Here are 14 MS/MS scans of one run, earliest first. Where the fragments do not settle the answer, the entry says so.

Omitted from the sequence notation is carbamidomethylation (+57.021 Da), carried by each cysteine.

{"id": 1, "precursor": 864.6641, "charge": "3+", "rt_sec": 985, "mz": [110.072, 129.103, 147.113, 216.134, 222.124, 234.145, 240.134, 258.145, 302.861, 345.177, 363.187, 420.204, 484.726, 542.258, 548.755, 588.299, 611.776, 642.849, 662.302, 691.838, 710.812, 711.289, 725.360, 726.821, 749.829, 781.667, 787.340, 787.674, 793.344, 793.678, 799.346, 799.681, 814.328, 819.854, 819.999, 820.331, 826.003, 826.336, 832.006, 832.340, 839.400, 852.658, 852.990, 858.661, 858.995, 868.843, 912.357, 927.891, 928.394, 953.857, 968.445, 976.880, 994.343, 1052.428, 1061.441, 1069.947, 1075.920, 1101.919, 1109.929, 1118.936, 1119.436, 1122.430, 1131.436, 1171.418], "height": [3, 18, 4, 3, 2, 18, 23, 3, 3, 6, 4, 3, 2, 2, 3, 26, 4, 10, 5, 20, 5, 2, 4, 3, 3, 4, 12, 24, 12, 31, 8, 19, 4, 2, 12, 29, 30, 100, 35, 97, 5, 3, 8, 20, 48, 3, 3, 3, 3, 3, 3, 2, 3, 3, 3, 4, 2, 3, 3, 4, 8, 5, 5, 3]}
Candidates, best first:
1) EKS[+79.9663]SQESGEETGS[+79.9663]QENHPQESK - 55%
2) EKSS[+79.9663]QESGEETGS[+79.9663]QENHPQESK - 35%
Same sequence; the site is what is uncertain.
Taxon: Homo sapiens
Fragment matches, assuming the first:
832.340	parent-H3PO4+++ M+1
858.995	parent-NH3+++
832.006	parent-H3PO4+++
588.299	y5
240.134	b2-H2O
858.661	parent-H2O+++
129.103	y1-H2O
234.145	y2
1119.436	y20-H3PO4++ M+1
345.177	y3-H2O
662.302	y12-H3PO4++
839.400	y7
147.113	y1
611.776	y11-H3PO4++
725.360	y6
363.187	y3
1118.936	y20-H3PO4++
258.145	b2
928.394	y17-H3PO4++ M+1
420.204	y7++
216.134	y2-H2O
953.857	b17-H3PO4++
994.343	b17-NH3++
1171.418	b10
548.755	y9++
912.357	y16++
726.821	y13-H3PO4++
968.445	y8
927.891	y17-H3PO4++
868.843	y15++
110.072	imm(H)
711.289	y12++
819.854	y15-H3PO4++
976.880	y17++
484.726	y8++
1075.920	y19-NH3++
542.258	b5-H3PO4

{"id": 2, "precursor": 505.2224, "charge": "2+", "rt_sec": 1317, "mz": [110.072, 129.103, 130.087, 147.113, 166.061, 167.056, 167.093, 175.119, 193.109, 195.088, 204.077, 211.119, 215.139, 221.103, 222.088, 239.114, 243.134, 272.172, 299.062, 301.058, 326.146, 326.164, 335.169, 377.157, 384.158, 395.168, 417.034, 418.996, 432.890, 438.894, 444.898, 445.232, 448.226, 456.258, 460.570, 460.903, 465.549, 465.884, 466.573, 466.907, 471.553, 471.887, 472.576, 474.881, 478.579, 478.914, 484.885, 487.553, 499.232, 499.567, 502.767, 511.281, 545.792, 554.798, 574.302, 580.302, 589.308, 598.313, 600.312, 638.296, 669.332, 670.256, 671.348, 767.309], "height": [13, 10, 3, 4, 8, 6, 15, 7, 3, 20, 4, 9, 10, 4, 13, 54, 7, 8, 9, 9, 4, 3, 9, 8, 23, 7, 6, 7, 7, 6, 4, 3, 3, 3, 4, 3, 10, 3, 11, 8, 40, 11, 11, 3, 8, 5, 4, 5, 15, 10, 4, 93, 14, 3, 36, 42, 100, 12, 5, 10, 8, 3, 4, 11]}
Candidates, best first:
1) IEPGS[+79.9663]SSPR - 35%
2) IEPGSSS[+79.9663]PR - 35%
3) IEPGSS[+79.9663]SPR - 20%
Same sequence; the site is what is uncertain.
Taxon: Homo sapiens
Fragment matches, assuming the first:
384.158	y7++
767.309	y7
215.139	a2
335.169	y7-H3PO4++
272.172	y2
669.332	y7-H3PO4
175.119	y1
243.134	b2
670.256	y6

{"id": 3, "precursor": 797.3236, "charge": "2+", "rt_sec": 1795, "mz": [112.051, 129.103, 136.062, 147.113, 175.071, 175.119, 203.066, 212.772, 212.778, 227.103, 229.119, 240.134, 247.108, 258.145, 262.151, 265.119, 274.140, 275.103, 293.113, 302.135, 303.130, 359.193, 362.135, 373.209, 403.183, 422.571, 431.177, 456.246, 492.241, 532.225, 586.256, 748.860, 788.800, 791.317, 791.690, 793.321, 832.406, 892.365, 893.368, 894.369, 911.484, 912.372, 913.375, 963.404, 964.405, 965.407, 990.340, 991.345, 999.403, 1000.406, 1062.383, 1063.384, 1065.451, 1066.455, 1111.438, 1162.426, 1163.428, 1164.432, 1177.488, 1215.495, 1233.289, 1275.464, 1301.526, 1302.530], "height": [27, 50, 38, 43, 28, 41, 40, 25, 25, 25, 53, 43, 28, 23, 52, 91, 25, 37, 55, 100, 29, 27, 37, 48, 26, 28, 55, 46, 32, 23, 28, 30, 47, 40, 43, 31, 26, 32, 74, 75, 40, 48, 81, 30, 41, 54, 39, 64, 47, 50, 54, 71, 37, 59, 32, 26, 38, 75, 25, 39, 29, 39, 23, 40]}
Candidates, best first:
1) EYSSQSPTSSS[+79.9663]PEK - 40%
2) EYSSQS[+79.9663]PTSSSPEK - 20%
3) EYSSQSPTS[+79.9663]SSPEK - 15%
4) EYSSQSPTSS[+79.9663]SPEK - 10%
Same sequence; the site is what is uncertain.
Taxon: Homo sapiens
Fragment matches, assuming the first:
265.119	a2
894.369	y8-H2O
293.113	b2
1000.406	y9 M+1
129.103	y1-H2O
373.209	y3
912.372	y8
788.800	parent-NH3++
999.403	y9
147.113	y1
362.135	b3-H2O
275.103	b2-H2O
303.130	internal-SSQ
1301.526	y12
258.145	y2-H2O

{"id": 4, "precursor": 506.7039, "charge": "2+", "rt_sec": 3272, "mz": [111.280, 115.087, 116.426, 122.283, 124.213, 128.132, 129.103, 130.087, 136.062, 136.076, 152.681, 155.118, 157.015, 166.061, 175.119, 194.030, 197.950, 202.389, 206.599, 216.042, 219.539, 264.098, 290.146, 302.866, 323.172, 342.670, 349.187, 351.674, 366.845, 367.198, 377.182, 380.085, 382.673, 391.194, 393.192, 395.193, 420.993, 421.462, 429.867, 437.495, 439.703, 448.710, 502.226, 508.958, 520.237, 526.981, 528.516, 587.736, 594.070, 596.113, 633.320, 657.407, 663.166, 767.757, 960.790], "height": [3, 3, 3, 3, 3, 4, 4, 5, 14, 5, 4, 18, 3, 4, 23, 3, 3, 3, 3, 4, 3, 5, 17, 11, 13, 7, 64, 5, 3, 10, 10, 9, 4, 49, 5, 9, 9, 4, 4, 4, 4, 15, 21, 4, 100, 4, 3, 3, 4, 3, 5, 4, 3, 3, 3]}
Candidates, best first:
1) [-17.0265]-QTS[+79.9663]IETDR - 70%
2) [-17.0265]-QT[+79.9663]SIETDR - 30%
Same sequence; the site is what is uncertain.
Taxon: Homo sapiens
Fragment matches, assuming the first:
520.237	y4
391.194	y3
175.119	y1
502.226	y4-H2O
290.146	y2
380.085	b3
395.193	b4-H3PO4
351.674	y6-H3PO4++
633.320	y5

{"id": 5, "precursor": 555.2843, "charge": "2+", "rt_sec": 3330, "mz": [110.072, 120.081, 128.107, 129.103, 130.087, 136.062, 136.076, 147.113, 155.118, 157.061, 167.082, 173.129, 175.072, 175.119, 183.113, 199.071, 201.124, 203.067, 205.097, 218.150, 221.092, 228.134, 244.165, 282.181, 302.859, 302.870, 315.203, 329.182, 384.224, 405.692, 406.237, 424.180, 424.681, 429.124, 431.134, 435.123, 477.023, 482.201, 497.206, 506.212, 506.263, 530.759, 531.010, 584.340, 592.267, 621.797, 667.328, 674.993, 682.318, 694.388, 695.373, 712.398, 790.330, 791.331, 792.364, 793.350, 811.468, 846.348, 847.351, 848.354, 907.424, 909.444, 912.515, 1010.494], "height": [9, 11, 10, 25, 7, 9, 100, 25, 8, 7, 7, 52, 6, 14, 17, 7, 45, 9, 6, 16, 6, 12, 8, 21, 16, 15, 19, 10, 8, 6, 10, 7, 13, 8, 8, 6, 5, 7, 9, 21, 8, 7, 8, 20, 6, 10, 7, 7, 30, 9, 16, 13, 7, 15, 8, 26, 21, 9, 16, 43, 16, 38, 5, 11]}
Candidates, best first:
1) VTVQSLS[+79.9663]PAK - 99%
PTMs: phosphorylation on S7; Precursor error: +1.0 ppm; Taxon: Homo sapiens
Fragment matches:
173.129	a2
201.124	b2
909.444	y8
682.318	y6
793.350	y7-NH3
129.103	y1-H2O
147.113	y1
811.468	y8-H3PO4
282.181	b3-H2O
584.340	y6-H3PO4
315.203	y3
183.113	b2-H2O
218.150	y2
712.398	y7-H3PO4
228.134	internal-VQ
1010.494	y9
329.182	internal-TVQ
406.237	y8-H3PO4++
792.364	y7-H2O
384.224	y4-H3PO4
130.087	y1-NH3
482.201	y4
405.692	y7++
912.515	y9-H3PO4

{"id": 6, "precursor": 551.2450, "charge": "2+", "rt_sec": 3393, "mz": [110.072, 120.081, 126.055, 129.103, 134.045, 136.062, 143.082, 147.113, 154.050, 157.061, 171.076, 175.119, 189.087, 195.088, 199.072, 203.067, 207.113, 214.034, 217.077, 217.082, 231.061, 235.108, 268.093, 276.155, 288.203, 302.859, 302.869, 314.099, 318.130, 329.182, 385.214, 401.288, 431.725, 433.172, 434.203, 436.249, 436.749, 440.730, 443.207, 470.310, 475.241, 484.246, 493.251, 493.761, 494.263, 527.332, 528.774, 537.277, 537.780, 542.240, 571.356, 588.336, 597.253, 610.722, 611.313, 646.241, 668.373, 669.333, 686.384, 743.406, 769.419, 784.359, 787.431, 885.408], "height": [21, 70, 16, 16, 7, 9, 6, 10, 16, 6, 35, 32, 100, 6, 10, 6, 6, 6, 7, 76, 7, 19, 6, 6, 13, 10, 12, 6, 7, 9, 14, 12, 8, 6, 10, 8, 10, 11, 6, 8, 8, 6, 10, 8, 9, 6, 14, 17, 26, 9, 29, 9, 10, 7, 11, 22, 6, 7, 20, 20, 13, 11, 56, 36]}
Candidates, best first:
1) SETDTS[+79.9663]LIR - 85%
2) SETDT[+79.9663]SLIR - 10%
Same sequence; the site is what is uncertain.
PTMs: phosphorylation on S6; Precursor error: +0.3 ppm; Taxon: Homo sapiens
Fragment matches, assuming the first:
189.087	a2
217.082	b2
787.431	y7-H3PO4
885.408	y7
175.119	y1
571.356	y5-H3PO4
686.384	y6-H3PO4
288.203	y2
401.288	y3
784.359	y6
434.203	y7-H2O++
199.072	b2-H2O
542.240	parent-H2O++
470.310	y4-H3PO4
669.333	y5
318.130	b3
443.207	y7++

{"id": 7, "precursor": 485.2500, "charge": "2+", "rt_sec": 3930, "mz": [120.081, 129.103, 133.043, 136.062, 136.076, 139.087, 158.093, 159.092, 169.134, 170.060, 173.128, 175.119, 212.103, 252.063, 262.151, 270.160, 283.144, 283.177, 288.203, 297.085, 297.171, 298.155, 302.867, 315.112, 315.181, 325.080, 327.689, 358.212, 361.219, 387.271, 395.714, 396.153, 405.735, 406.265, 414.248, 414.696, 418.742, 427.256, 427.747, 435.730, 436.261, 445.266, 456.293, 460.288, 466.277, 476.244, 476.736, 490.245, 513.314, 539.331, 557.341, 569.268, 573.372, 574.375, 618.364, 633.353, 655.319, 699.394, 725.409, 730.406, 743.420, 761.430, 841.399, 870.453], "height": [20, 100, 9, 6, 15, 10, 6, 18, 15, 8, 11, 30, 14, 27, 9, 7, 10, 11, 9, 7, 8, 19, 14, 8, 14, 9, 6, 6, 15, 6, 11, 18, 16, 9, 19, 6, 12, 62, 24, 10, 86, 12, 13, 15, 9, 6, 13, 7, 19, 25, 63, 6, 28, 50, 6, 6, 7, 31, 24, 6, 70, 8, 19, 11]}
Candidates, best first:
1) KWTS[+79.9663]VIR - 95%
PTMs: phosphorylation on S4; Precursor error: +1.0 ppm; Taxon: Homo sapiens
Fragment matches:
436.261	parent-H3PO4++
743.420	y6-H3PO4
557.341	y5-H3PO4
175.119	y1
298.155	b2-NH3
841.399	y6
159.092	imm(W)
315.181	b2
456.293	y4-H3PO4
476.736	parent-NH3++
288.203	y2
297.171	b2-H2O
655.319	y5
387.271	y3
158.093	y1-NH3
476.244	parent-H2O++

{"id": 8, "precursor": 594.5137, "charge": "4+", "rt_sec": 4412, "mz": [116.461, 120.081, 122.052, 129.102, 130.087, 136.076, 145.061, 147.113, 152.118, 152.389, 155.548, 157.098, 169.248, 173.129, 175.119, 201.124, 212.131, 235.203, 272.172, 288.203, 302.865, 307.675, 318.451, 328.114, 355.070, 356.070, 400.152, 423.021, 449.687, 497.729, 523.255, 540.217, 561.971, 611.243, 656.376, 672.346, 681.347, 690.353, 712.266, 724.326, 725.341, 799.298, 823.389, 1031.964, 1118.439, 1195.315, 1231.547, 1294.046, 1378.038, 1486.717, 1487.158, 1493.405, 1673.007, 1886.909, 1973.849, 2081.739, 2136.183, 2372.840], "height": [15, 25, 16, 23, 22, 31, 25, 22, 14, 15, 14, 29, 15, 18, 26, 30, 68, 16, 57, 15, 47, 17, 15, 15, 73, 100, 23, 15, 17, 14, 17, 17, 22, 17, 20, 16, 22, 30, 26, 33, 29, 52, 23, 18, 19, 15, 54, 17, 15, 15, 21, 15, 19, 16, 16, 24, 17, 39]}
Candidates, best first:
1) TDHGAEIVYKS[+79.9663]PVVSGDTS[+79.9663]PR - 80%
2) TDHGAEIVYKS[+79.9663]PVVSGDT[+79.9663]SPR - 10%
Same sequence; the site is what is uncertain.
Taxon: Homo sapiens
Fragment matches, assuming the first:
272.172	y2
799.298	y7
724.326	b7
136.076	imm(Y)
690.353	b13-H3PO4++
712.266	y6
175.119	y1
823.389	b8
400.152	y7++
611.243	b6
449.687	y8++
540.217	y4

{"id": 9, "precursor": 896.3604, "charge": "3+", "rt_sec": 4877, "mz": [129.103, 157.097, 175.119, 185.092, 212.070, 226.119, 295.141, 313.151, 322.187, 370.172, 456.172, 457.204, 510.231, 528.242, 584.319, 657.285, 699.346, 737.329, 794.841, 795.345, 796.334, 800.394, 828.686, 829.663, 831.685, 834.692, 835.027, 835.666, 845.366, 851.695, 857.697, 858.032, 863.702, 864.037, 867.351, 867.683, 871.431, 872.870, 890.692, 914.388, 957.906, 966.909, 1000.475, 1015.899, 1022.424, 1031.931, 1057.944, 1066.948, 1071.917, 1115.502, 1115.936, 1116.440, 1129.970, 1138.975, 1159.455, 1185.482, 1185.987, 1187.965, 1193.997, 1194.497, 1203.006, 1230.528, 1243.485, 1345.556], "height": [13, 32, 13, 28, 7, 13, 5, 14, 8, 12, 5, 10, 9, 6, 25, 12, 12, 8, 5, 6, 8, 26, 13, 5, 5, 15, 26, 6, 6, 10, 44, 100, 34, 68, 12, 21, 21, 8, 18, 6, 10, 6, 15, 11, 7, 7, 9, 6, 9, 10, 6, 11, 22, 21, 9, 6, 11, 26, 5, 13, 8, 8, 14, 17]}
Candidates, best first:
1) SPQGSAESTS[+79.9663]SDKDDDEATDYVFR - 60%
2) SPQGSAESTSS[+79.9663]DKDDDEATDYVFR - 35%
Same sequence; the site is what is uncertain.
Taxon: Homo sapiens
Fragment matches, assuming the first:
864.037	parent-H3PO4+++ M+1
863.702	parent-H3PO4+++
157.097	a2
185.092	b2
800.394	y6
1187.965	y21++
584.319	y4
867.683	y23+++ M+1
871.431	y7
1138.975	y21-H3PO4++
890.692	parent-NH3+++
1345.556	y11
1000.475	y8
313.151	b3
1243.485	y22-NH3++
175.119	y1
226.119	internal-PQ
370.172	b4
867.351	y23+++
657.285	b7
699.346	y5
1116.440	b12-H3PO4
1015.899	y17++
1115.502	y9
457.204	b5
510.231	b6-H2O
1159.455	y20++
1230.528	y10
737.329	y12++
322.187	y2
1203.006	y22-H3PO4++
872.870	y15-H3PO4++
795.345	y13++ M+1
1066.948	y19-H3PO4++
845.366	b9
528.242	b6
914.388	b10-H3PO4
966.909	y17-H3PO4++
1115.936	y19++
295.141	b3-H2O
794.841	y13++

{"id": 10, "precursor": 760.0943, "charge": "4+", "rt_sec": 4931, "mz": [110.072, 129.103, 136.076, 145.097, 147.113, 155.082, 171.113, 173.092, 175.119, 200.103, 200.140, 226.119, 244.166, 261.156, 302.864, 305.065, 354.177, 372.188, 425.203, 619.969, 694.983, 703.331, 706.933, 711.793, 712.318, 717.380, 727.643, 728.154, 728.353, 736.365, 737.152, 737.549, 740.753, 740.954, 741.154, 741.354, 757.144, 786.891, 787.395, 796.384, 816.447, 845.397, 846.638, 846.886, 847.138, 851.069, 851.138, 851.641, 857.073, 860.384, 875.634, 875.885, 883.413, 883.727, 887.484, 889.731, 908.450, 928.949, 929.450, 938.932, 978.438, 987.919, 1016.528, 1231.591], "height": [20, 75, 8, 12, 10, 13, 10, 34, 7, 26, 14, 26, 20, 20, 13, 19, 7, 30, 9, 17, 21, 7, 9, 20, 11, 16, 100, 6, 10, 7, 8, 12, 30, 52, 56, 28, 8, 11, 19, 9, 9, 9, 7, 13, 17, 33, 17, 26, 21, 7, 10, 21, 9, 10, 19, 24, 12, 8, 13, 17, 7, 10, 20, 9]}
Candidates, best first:
1) ATAQPPTETGES[+79.9663]SQAEENIEAVDETKPK - 50%
2) ATAQPPTETGESS[+79.9663]QAEENIEAVDETKPK - 40%
Same sequence; the site is what is uncertain.
Taxon: Homo sapiens
Fragment matches, assuming the first:
129.103	y1-H2O
173.092	b2
372.188	b4
226.119	b3-H2O
1016.528	y9
244.166	y2
887.484	y8
787.395	y14++ M+1
717.380	y6
155.082	b2-H2O
929.450	y17-H3PO4++ M+1
145.097	a2
786.891	y14++
147.113	y1
425.203	internal-PPTE
796.384	b8
816.447	y7
928.949	y17-H3PO4++
354.177	b4-H2O

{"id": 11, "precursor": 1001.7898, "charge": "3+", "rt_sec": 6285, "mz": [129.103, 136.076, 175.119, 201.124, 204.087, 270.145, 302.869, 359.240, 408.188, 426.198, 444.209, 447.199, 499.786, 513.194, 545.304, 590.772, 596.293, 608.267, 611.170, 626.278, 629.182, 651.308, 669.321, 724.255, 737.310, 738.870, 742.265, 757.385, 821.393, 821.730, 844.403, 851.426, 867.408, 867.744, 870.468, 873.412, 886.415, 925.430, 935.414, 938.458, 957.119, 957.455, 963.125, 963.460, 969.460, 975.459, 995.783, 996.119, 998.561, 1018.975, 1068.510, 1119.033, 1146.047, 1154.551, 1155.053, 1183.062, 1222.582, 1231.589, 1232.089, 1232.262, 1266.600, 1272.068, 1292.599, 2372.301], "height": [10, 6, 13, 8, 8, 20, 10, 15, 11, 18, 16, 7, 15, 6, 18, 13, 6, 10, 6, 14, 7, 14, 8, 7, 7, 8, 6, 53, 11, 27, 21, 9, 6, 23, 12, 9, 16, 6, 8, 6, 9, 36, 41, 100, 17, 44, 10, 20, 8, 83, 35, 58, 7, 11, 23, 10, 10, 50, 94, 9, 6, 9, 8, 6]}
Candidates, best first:
1) LSSSS[+79.9663]PGATVSPSSSDAEYDKLPDADLAR - 50%
2) LSS[+79.9663]SSPGATVSPSSSDAEYDKLPDADLAR - 30%
3) LSSS[+79.9663]SPGATVSPSSSDAEYDKLPDADLAR - 15%
Same sequence; the site is what is uncertain.
Taxon: Homo sapiens
Fragment matches, assuming the first:
1232.089	y24++ M+1
1018.975	y19++
1119.033	y21++
757.385	y7
1231.589	y24++
975.459	y18++
1068.510	y20++
1155.053	y22++ M+1
996.119	parent-NH3+++
270.145	b3-H2O
545.304	y5
444.209	b5-H3PO4
359.240	y3
499.786	y9++
175.119	y1
870.468	y8
1154.551	y22++
1222.582	y24-H2O++
1183.062	y23++
995.783	parent-H2O+++
201.124	b2
738.870	y13++
998.561	y9
669.321	b8-H3PO4
1146.047	y22-NH3++
136.076	imm(Y)

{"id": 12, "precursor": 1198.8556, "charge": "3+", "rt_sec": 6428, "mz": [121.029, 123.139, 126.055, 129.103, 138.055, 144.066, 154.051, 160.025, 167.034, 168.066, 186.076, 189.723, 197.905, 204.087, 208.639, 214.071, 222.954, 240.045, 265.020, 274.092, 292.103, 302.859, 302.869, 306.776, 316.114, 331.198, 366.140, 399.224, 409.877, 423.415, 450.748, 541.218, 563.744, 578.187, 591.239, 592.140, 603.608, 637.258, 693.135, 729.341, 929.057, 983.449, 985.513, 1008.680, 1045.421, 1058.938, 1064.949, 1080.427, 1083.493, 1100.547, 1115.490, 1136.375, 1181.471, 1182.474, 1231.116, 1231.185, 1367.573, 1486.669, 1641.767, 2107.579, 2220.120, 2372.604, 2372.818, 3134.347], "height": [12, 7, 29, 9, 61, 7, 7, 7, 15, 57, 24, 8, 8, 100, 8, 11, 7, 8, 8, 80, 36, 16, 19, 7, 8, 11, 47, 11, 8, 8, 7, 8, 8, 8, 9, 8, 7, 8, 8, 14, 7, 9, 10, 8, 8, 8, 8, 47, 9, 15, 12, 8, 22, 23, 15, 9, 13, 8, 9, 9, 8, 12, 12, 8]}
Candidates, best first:
1) GVELIKDTEDPDDEGEGEEGLSVTPSS[+79.9663]PEGDSPK - 45%
2) GVELIKDTEDPDDEGEGEEGLSVTPS[+79.9663]SPEGDSPK - 10%
Same sequence; the site is what is uncertain.
Fragment matches, assuming the first:
1080.427	y10
1182.474	y11 M+1
1181.471	y11
1100.547	b10
729.341	y7
1367.573	y13
331.198	y3
399.224	b4
985.513	b9
1083.493	y11-H3PO4
591.239	y11++
129.103	a2

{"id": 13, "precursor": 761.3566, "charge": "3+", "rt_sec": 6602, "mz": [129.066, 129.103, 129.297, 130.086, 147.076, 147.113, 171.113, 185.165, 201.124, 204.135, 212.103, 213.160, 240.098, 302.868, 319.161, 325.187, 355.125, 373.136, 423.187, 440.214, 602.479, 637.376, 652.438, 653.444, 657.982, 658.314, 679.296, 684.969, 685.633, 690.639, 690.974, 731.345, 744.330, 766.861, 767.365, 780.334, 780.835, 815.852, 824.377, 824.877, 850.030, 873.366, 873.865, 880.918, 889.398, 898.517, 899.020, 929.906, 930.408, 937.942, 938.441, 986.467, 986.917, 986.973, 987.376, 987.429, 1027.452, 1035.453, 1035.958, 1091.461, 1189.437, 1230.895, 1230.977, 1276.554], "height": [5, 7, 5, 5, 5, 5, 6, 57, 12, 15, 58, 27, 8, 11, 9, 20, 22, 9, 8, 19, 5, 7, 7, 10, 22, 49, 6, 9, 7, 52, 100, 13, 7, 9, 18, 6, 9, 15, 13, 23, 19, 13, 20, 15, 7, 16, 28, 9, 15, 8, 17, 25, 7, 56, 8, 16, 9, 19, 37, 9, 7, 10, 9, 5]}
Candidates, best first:
1) IVPNIDAGSIISDTERS[+79.9663]DDGK - 75%
2) IVPNIDAGSIISDT[+79.9663]ERSDDGK - 25%
Same sequence; the site is what is uncertain.
Taxon: Homo sapiens
Fragment matches, assuming the first:
690.974	y19+++ M+1
185.165	a2
986.973	y19-H3PO4++ M+1
690.639	y19+++
1035.958	y19++ M+1
213.160	b2
986.467	y19-H3PO4++
824.877	y16-H3PO4++ M+1
873.865	y16++ M+1
325.187	internal-PNI
1035.453	y19++
440.214	internal-PNID
938.441	y18-H3PO4++ M+1
204.135	y2
930.408	y17++ M+1
815.852	y15++
880.918	y17-H3PO4++
824.377	y16-H3PO4++
873.366	y16++
731.345	y14-H3PO4++
780.835	y14++ M+1
319.161	y3
766.861	y15-H3PO4++
929.906	y17++
1091.461	y10-H3PO4
937.942	y18-H3PO4++
987.376	y8
129.103	y1-H2O
1189.437	y10
889.398	y8-H3PO4
780.334	y14++
147.113	y1
130.086	y1-NH3

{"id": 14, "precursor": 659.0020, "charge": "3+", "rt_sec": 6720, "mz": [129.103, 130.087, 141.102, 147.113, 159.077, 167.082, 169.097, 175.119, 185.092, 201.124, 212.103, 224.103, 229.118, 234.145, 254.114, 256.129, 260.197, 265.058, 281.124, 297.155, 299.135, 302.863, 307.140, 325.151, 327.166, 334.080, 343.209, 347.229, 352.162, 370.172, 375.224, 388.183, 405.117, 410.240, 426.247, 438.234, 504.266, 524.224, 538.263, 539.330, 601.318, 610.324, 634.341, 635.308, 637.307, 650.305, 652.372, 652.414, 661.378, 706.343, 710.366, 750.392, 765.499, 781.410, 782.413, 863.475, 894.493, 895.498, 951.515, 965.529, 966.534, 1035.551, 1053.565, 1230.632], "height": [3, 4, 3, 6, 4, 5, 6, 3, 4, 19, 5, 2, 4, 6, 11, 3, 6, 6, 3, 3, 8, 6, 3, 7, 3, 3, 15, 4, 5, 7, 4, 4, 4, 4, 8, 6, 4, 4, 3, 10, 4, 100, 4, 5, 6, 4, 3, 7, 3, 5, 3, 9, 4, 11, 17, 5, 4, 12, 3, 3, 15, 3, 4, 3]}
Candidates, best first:
1) ASASAPAPASATEILLT[+79.9663]PAR - 90%
PTMs: phosphorylation on T17; Precursor error: +0.9 ppm; Taxon: Homo sapiens
Fragment matches:
343.209	y3
539.330	y5-H3PO4
750.392	y6
299.135	b4-H2O
426.247	y4-H3PO4
370.172	b5-H2O
652.414	y6-H3PO4
637.307	y5
212.103	b3-H2O
863.475	y7
388.183	b5
524.224	y4
159.077	b2
765.499	y7-H3PO4
256.129	internal-SAP
175.119	y1
661.378	y13-H3PO4++
538.263	b7-H2O
327.166	internal-ASAP
710.366	y13++

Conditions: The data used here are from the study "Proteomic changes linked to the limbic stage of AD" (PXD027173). The sample comes from Homo sapiens. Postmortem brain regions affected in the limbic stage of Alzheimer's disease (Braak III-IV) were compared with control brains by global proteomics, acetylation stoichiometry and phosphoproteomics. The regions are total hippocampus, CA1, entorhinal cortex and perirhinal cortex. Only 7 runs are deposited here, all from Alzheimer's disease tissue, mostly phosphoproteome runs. Sample details: material: brain tissue, entorhinal cortex; clinical group: Alzheimer's disease (Braak stage III-IV); extract: Fe(III)-IMAC phosphopeptide enrichment. Digestion was done with trypsin. For these measurements the instrument was Q Exactive HF and fragmentation was done by HCD.